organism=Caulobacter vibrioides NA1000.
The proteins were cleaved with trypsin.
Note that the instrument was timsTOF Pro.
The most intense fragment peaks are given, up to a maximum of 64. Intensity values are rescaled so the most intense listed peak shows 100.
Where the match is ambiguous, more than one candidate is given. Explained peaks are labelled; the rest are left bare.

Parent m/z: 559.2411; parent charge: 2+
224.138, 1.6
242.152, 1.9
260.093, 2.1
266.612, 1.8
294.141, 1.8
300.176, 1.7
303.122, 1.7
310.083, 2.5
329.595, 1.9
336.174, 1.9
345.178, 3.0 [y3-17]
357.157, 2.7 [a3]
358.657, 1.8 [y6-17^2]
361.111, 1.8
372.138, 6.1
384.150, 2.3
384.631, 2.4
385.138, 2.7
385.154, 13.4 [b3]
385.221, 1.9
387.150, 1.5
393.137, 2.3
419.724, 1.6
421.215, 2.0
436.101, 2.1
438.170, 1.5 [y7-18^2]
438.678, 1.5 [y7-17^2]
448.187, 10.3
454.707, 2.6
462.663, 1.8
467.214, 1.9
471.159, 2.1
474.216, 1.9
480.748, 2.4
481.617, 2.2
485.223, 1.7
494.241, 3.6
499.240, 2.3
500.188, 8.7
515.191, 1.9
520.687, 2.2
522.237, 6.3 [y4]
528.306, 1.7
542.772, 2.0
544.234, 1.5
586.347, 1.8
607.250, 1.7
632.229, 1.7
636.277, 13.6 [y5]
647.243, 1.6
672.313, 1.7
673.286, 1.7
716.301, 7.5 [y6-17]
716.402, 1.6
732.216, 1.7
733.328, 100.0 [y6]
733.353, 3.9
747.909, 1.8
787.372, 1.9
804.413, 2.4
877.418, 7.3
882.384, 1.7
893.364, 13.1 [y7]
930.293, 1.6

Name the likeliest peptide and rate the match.
[Gln->pyro-Glu]-QIC[Carbamidomethyl]PNC[Carbamidomethyl]QSK
Confidence: 99%

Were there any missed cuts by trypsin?
No missed sites.

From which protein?
TIGR02300 family protein (CCNA_03705, A0A0H3CDT2), residues 10 to 18.

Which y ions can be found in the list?
y4, y5, y6 and y7.

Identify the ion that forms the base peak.
m/z 733.328 represents y6, namely the last 6 residues (PNCQSK), charge 1+.